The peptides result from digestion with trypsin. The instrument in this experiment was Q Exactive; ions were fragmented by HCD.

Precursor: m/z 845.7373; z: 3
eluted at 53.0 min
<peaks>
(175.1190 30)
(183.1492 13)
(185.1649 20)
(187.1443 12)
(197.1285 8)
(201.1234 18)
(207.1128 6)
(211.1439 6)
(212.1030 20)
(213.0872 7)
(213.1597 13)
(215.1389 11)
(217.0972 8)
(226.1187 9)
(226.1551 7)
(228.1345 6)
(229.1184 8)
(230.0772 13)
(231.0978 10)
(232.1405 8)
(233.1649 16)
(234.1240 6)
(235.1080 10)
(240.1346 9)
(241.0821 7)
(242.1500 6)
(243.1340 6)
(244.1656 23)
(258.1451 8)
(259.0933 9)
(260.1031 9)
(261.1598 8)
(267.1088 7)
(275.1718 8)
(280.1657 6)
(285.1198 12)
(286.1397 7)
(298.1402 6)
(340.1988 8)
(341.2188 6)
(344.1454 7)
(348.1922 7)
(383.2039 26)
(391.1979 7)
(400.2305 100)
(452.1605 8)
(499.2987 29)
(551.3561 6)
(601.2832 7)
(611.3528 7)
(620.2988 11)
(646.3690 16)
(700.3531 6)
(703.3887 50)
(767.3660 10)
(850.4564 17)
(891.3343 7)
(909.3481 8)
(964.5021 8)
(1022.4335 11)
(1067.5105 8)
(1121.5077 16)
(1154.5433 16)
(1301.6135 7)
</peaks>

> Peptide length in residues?
22 residues long.

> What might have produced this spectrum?
EEYKEDDIVLFSCNFGFVPAGR
Assignment confidence: 0.99

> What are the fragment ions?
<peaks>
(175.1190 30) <y1>
(183.1492 13) <?>
(185.1649 20) <internal IV-CO>
(187.1443 12) <?>
(197.1285 8) <internal VP>
(201.1234 18) <internal DI-CO>
(207.1128 6) <internal FS-CO>
(211.1439 6) <?>
(212.1030 20) <?>
(213.0872 7) <?>
(213.1597 13) <internal IV>
(215.1389 11) <?>
(217.0972 8) <internal FS-H2O>
(226.1187 9) <internal PAG>
(226.1551 7) <?>
(228.1345 6) <?>
(229.1184 8) <internal DI>
(230.0772 13) <?>
(231.0978 10) <a2>
(232.1405 8) <y2>
(233.1649 16) <internal LF-CO>
(234.1240 6) <?>
(235.1080 10) <internal FS>
(240.1346 9) <internal KE-H2O>
(241.0821 7) <b2-H2O>
(242.1500 6) <?>
(243.1340 6) <?>
(244.1656 23) <?>
(258.1451 8) <internal KE>
(259.0933 9) <b2>
(260.1031 9) <?>
(261.1598 8) <internal LF>
(267.1088 7) <?>
(275.1718 8) <?>
(280.1657 6) <?>
(285.1198 12) <?>
(286.1397 7) <?>
(298.1402 6) <?>
(340.1988 8) <?>
(341.2188 6) <?>
(344.1454 7) <internal DDI>
(348.1922 7) <internal LFS>
(383.2039 26) <y4-NH3>
(391.1979 7) <?>
(400.2305 100) <y4>
(452.1605 8) <internal FSCN>
(499.2987 29) <y5>
(551.3561 6) <?>
(601.2832 7) <?>
(611.3528 7) <?>
(620.2988 11) <?>
(646.3690 16) <y6>
(700.3531 6) <?>
(703.3887 50) <y7>
(767.3660 10) <?>
(850.4564 17) <y8>
(891.3343 7) <b7-H2O>
(909.3481 8) <b7>
(964.5021 8) <y9>
(1022.4335 11) <b8>
(1067.5105 8) <y10>
(1121.5077 16) <b9>
(1154.5433 16) <y11>
(1301.6135 7) <y12>
</peaks>

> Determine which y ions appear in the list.
y1, y2, y4, y5, y6, y7, y8, y9, y10, y11 and y12.

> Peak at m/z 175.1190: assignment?
m/z: 175.1190 | Ion: y1 | Description: the last residue (R), charge 1+

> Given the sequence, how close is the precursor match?
Calculated m/z: 845.7335; error: +4.5 ppm.

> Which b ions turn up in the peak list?
b2, b7, b8 and b9.